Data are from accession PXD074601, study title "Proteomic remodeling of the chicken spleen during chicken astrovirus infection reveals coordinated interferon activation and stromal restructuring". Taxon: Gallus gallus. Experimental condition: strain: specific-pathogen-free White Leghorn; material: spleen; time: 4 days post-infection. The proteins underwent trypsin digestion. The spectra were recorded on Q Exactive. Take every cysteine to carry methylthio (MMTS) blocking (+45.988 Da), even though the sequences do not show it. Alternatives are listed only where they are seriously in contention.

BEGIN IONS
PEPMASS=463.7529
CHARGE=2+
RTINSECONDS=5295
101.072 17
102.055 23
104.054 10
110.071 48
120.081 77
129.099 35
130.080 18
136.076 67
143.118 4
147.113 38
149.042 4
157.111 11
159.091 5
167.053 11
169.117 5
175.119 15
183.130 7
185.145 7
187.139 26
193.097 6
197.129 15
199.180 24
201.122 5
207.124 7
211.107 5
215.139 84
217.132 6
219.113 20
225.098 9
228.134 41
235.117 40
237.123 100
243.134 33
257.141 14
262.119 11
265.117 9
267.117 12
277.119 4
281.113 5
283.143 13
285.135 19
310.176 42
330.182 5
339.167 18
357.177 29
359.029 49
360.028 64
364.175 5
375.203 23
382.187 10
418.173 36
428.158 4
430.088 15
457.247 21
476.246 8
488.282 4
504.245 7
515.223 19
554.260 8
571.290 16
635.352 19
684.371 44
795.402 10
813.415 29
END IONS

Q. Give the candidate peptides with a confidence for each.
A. LELNFYK [firm, 99%]

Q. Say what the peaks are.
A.
102.055,immonium E
120.081,immonium F
136.076,immonium Y
147.113,y1
215.139,a2
243.134,b2
310.176,y2
339.167,internal ELN-H2O
357.177,internal ELN
375.203,internal LNF
457.247,y3
504.245,internal ELNF
554.260,y4-NH3
571.290,y4
684.371,y5
795.402,y6-H2O
813.415,y6